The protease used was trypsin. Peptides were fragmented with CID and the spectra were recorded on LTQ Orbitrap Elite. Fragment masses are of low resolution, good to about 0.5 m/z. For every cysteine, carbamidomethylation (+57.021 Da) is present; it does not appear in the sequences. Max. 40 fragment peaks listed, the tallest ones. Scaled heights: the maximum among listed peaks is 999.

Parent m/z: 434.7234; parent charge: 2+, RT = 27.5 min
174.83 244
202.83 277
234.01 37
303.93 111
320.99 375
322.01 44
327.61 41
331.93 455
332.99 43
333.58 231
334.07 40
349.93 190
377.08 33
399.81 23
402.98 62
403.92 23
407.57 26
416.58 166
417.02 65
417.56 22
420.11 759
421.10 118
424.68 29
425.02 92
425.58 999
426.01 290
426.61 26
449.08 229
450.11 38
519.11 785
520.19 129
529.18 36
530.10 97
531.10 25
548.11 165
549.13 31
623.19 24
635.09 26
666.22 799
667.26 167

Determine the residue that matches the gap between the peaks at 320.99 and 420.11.
The gap amounts to 99.12; the matching residue is valine (V) at residue mass 99.07.

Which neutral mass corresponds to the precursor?
867.432 Da, from (m/z − 1.00728) × 2.

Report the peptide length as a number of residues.
A total of 8 residues.

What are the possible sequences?
  DSFVVSSK - 99%

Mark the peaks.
[(174.83, "a2"), (202.83, "b2"), (234.01, "y2"), (303.93, "y3-NH3"), (320.99, "y3"), (331.93, "b3-H2O"), (333.58, "y6^2"), (349.93, "b3"), (377.08, "y7^2"), (402.98, "y4-NH3"), (403.92, "y4-NH3 isotope"), (420.11, "y4"), (421.10, "y4 isotope"), (425.58, "precursor-H2O^2"), (449.08, "b4"), (450.11, "b4 isotope"), (519.11, "y5"), (520.19, "y5 isotope"), (530.10, "b5-H2O"), (531.10, "b5-H2O isotope"), (548.11, "b5"), (549.13, "b5 isotope"), (635.09, "b6"), (666.22, "y6"), (667.26, "y6 isotope")]

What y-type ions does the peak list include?
y2, y3, y4, y5, y6 and y7.

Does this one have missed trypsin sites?
Missed sites: 0.

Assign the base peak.
It is precursor-H2O^2 at m/z 425.58: the whole peptide after loss of water.

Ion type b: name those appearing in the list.
b2, b3, b4, b5 and b6.